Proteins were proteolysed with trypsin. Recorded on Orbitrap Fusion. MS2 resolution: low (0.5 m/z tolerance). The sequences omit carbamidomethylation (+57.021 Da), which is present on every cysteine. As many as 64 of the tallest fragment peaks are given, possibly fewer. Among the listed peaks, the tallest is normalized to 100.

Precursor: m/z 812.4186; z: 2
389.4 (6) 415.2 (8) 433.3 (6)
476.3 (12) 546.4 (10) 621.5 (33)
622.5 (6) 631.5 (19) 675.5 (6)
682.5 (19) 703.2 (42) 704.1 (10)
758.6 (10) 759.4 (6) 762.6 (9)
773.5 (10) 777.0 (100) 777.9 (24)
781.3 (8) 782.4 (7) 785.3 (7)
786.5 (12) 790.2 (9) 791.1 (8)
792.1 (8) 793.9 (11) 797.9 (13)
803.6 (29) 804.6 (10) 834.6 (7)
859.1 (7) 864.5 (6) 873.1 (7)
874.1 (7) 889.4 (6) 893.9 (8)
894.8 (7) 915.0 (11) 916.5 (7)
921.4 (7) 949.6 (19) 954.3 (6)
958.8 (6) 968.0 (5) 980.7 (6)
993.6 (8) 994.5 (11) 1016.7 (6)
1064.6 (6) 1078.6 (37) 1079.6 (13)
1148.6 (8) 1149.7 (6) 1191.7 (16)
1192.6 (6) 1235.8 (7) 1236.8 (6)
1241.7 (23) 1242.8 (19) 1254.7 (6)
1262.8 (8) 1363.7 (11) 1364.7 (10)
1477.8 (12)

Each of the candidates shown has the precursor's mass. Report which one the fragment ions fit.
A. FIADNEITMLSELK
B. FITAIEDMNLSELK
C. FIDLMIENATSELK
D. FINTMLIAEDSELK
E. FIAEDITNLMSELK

It's B: FITAIEDMNLSELK.

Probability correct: 99%
Annotated peaks: 1078.6 y9, 803.6 precursor-H2O^2+, 682.5 y12^2+, 949.6 y8, 1191.7 y10, 1079.6 y9 13C, 476.3 y4, 1477.8 b13, 1363.7 y12, 546.4 b5, 1364.7 b12, 1148.6 b10, 1262.8 y11, 415.2 b4-H2O, 1235.8 b11, 834.6 y7, 921.4 b8, 1149.7 b10 13C, 675.5 b6, 1192.6 y10 13C, 433.3 b4, 1236.8 b11 13C, 389.4 y3